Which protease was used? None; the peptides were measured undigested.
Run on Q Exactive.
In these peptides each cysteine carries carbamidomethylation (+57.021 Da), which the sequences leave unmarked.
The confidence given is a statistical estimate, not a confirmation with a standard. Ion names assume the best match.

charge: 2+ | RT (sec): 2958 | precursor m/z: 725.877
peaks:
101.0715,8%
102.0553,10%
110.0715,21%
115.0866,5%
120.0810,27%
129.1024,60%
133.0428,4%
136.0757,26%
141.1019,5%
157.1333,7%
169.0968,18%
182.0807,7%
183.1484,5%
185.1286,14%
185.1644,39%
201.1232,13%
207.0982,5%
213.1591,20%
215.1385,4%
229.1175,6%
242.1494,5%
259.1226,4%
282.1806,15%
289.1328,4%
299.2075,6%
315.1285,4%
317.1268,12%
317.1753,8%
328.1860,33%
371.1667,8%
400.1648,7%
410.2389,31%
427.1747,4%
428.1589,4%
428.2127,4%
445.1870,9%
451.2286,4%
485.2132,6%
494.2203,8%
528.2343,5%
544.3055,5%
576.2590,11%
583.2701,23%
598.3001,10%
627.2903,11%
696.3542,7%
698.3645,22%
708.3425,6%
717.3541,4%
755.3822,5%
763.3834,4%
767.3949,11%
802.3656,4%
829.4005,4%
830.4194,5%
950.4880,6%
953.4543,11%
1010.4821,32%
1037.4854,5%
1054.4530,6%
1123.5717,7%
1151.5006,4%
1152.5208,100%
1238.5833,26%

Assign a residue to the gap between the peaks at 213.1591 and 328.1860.
The difference is 115.0269, which corresponds to aspartate (D), residue mass 115.0269.

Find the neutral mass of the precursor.
With 1.00728 as the proton mass, (m/z − 1.00728) × 2 = 1449.739 Da.

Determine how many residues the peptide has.
Residues: 14.

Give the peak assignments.
- y(1)+, 182.08
- y(5)+, 583.27
- y(6)+, 696.35
- y(7)+, 767.39
- y(9)+, 953.45
- y(10)+, 1010.48
- y(12)+, 1238.58
- b(2)+, 213.16
- b(3)+, 328.19
- a(2)+, 185.16
- p-NH3++, 717.35
- int. IKG, 299.21
- int. GGEA, 315.13
- imm E, 102.06
- imm Y, 136.08

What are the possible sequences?
VIDLGGEAIKGSEY (firm)